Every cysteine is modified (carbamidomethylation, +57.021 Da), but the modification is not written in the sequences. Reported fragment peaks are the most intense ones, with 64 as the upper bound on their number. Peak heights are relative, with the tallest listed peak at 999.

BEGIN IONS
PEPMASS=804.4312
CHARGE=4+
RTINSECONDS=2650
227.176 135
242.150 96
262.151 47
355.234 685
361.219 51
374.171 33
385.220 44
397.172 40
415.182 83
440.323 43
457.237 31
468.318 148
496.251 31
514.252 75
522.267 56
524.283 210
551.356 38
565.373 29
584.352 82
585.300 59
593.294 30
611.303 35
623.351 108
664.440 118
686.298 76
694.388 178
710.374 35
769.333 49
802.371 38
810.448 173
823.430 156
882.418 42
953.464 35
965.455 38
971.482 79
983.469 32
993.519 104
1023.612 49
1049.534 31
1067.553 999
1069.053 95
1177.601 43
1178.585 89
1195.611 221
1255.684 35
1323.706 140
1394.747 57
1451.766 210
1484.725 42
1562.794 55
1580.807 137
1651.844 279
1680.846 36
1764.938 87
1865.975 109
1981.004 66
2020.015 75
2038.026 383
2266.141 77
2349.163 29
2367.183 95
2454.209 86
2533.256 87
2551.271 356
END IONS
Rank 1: IIQIPVPSTEVGDTLAEGAKQPFEAVYVSR [confident, 99%]
Explained intensity: 83% | Bonds covered: 26 of 29 | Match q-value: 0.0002 | Protein: Prolyl endopeptidase (LOC112289886, A0A2K1JRJ6) | Neutral mass: 3213.696 Da | Order not shown by the fragments: P22-F23, S29-R30
Marked peaks: 262.151 = y2, 361.219 = y3, 524.283 = y4, 623.351 = y5, 694.388 = y6, 823.430 = y7, 1067.553 = y9, 1195.611 = y10, 1323.706 = y11, 1394.747 = y12, 1451.766 = y13, 1580.807 = y14, 1651.844 = y15, 1764.938 = y16, 1865.975 = y17, 1981.004 = y18, 2038.026 = y19, 1069.053 = y20^2, 2266.141 = y21, 2367.183 = y22, 2454.209 = y23, 2551.271 = y24, 227.176 = b2, 355.234 = b3, 468.318 = b4, 565.373 = b5, 664.440 = b6, 1049.534 = y9-18, 1177.601 = y10-18, 1178.585 = y10-17, 1562.794 = y14-18, 2020.015 = y19-18, 2349.163 = y22-18, 2533.256 = y24-18, 440.323 = a4, 242.150 = internal IQ, 374.171 = internal PFE, 385.220 = internal GAKQ, 415.182 = internal PSTE, 514.252 = internal PSTEV, 611.303 = internal PVPSTE

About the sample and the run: The study examines the role of acylamino acid-releasing enzymes (AARE), proteases acting on oxidized proteins, in plant ageing in the moss Physcomitrella and in Arabidopsis. Proteomics here covers immunoprecipitations of Citrine-tagged PpAARE isoforms from Physcomitrella protonema to identify the tagged protein and its interaction partners, including other AARE isoforms. Sample conditions: organism: Physcomitrella patens. Proteolytic enzyme: trypsin. Data were collected on Q Exactive.